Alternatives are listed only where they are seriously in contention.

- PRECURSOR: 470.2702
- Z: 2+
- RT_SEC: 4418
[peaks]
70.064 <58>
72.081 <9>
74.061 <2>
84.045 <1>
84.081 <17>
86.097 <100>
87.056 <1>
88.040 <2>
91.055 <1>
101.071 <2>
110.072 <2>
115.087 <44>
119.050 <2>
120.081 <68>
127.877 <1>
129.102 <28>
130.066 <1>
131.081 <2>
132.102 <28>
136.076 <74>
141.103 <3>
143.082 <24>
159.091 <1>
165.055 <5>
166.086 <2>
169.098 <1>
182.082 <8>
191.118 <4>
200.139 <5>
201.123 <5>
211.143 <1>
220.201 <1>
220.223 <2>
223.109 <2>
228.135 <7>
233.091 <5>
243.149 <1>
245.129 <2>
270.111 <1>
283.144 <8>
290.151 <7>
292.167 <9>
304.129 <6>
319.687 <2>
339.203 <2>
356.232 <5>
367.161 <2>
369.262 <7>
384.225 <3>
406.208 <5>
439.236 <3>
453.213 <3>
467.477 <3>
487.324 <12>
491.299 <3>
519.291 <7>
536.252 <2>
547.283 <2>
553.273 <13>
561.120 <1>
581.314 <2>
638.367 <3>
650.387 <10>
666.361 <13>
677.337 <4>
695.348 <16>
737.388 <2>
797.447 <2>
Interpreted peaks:
84.081  imm(K-NH3)
86.097  imm(L/I)
87.056  imm(N)
115.087  a2
120.081  imm(F)
132.102  y1
136.076  imm(Y)
143.082  b2
200.139  int(NI-CO)
228.135  int(NI)
290.151  b3
292.167  int(YK)
356.232  int(KNI)
406.208  int(YKN)
439.236  int(FYK)
453.213  b4
487.324  y4
519.291  int(YKNI)
581.314  b5
650.387  y5
677.337  b6-H2O
695.348  b6
797.447  y6
Peptide candidates: {"AAFYKNIL": 0.99}
Mods: none
Calculated mass: 938.5226 Da
Explained intensity: 67%
Bonds covered: 6 of 7
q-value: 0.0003
Neutral mass: 938.526 Da
Residues whose order the peaks leave open: none

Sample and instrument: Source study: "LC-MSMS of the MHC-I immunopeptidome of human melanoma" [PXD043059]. Species of origin: Homo sapiens. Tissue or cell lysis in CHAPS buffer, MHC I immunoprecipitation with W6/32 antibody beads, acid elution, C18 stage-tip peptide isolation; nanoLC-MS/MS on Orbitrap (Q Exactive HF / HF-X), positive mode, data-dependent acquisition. The sample: extract: MHC class I immunoprecipitated peptides. Which protease was used? None; the peptides were measured undigested.